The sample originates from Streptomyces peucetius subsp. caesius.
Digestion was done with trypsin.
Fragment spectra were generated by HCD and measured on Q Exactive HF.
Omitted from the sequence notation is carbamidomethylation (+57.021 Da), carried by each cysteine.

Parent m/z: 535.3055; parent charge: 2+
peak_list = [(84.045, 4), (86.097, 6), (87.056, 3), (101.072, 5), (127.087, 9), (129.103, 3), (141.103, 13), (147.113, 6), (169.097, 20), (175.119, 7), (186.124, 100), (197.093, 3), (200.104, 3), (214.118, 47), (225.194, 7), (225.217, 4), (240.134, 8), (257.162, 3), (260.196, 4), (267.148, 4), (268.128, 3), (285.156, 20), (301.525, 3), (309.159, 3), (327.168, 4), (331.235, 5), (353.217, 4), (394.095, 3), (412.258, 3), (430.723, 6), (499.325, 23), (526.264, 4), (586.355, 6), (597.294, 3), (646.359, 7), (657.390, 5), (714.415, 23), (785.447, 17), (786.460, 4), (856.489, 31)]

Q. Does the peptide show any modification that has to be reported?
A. No.

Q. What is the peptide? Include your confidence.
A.
1) NVAAGASPAALK	99%

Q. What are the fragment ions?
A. 86.097 (Imm-L/I), 87.056 (a(1)), 129.103 (y(1)-H2O), 141.103 (PA-CO internal), 147.113 (y(1)), 169.097 (PA internal), 186.124 (a(2)), 197.093 (b(2)-NH3), 200.104 (AAG internal), 214.118 (b(2)), 240.134 (PAA internal), 257.162 (a(3)), 260.196 (y(2)), 267.148 (b(3)-H2O), 268.128 (b(3)-NH3), 285.156 (b(3)), 327.168 (ASPA internal), 331.235 (y(3)), 353.217 (PAAL internal), 499.325 (y(5)), 586.355 (y(6)), 657.390 (y(7)), 714.415 (y(8)), 785.447 (y(9)), 856.489 (y(10))